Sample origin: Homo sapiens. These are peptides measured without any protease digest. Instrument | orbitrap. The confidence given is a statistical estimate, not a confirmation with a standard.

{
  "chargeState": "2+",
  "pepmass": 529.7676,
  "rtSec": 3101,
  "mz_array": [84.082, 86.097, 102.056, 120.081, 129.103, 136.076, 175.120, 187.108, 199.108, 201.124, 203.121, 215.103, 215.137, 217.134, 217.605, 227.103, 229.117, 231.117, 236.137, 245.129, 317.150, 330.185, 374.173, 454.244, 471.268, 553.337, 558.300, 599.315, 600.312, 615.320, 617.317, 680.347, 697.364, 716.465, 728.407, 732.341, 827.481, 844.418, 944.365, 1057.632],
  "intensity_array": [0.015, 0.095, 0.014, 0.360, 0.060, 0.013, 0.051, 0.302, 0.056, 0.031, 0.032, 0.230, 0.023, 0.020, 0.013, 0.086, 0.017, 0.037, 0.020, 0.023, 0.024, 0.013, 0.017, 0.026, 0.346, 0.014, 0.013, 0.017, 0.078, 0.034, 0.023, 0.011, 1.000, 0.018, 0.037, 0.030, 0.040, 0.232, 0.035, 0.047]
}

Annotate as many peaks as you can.
175.120 is y1 | 471.268 is y4 | 236.137 is y4^2+ | 600.312 is y5 | 697.364 is y6 | 215.103 is b2 | 454.244 is y4-NH3 | 187.108 is a2 | 199.108 is int PE-CO | 217.134 is int FP-CO | 227.103 is int PE | 245.129 is int FP | 374.173 is int FPE | 102.056 is imm E | 120.081 is imm F

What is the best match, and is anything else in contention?
DVFPEPQAR, probability 99%